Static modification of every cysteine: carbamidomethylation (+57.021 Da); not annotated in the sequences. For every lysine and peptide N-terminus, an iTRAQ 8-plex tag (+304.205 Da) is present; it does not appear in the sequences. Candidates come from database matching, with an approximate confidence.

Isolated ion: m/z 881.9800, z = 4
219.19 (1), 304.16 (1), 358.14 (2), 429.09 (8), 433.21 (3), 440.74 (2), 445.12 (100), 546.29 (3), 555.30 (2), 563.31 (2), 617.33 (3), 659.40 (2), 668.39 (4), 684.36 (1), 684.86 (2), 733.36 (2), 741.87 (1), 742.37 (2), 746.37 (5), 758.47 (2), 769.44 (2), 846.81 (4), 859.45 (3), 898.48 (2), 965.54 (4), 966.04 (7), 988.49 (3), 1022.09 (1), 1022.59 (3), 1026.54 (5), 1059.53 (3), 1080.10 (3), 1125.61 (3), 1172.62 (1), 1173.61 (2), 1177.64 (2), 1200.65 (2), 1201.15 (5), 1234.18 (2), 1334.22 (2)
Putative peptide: SYLTEQVNQDLPKEVLAELEALEER (prob. 0.99)
Mods: only the fixed ones; Elemental formula: C141[13C]14H254N38[15N]2O52; Monoisotopic mass: 3523.8871 Da; Error: +1.1 ppm; Share of listed intensity explained: 35%; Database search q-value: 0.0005
Matched peaks:
304.16 → y2
358.14 → internal-NQD
433.21 → y3
546.29 → y4
555.30 → b2
617.33 → y5
659.40 → internal-PKE
668.39 → b3
746.37 → y6
758.47 → internal-DLPK
769.44 → b4
859.45 → y7
898.48 → b5
965.54 → y14^2
966.04 → y14^2 isotope
988.49 → y8
1022.09 → y15^2
1022.59 → y15^2 isotope
1026.54 → b6
1059.53 → y9
1125.61 → b7
1172.62 → y10
1173.61 → y10 isotope
1200.65 → y18^2
1201.15 → y18^2 isotope

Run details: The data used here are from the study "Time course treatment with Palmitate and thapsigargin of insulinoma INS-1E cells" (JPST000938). Taxonomy: Rattus rattus. Sample conditions: material: INS-1E insulinoma cells; strain: INS-1E. Cleaved with trypsin. Run on LTQ Orbitrap Velos, fragmented with HCD.